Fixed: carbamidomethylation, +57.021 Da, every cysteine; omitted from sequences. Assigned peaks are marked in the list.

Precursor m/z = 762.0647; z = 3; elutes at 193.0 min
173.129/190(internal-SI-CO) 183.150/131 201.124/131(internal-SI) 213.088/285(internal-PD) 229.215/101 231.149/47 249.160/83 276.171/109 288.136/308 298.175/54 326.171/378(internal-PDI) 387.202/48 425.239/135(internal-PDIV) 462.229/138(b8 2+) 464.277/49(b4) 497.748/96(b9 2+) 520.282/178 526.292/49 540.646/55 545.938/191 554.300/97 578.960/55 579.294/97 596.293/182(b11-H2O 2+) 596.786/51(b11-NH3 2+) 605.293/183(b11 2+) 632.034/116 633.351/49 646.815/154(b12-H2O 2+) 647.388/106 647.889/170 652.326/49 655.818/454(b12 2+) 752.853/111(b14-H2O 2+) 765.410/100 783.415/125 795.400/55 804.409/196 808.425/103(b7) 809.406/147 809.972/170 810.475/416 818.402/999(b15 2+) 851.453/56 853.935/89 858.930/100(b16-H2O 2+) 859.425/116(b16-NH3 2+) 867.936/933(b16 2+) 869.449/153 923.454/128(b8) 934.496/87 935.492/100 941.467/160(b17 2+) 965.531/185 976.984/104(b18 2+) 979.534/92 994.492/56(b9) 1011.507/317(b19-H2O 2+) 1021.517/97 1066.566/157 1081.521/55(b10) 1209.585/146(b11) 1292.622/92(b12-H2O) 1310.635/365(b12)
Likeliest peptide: RGIHCAIDASQTPDIVFASIL
Confidence: 99%
Modified residues: only the fixed ones
Molecular formula: C100H162N28O31S
Precursor mass error: +1.8 ppm
Matched intensity: 59%
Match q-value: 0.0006
Protein match: Adenylate kinase 2, mitochondrial (Ak2, Q9WTP6)
Taxon: Mus musculus
Neutral mass: 2283.172 Da
Residues whose order the peaks leave open: R1-H4, C5-I7, P13-I15, S19-L21

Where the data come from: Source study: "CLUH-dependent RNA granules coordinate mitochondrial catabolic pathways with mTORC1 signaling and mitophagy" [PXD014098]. Organism: Mus musculus. Conditions of this sample: material: primary hepatocytes; genotype: liver-specific Cluh knockout. The proteins underwent trypsin digestion. Instrument = Q Exactive; fragmentation = HCD.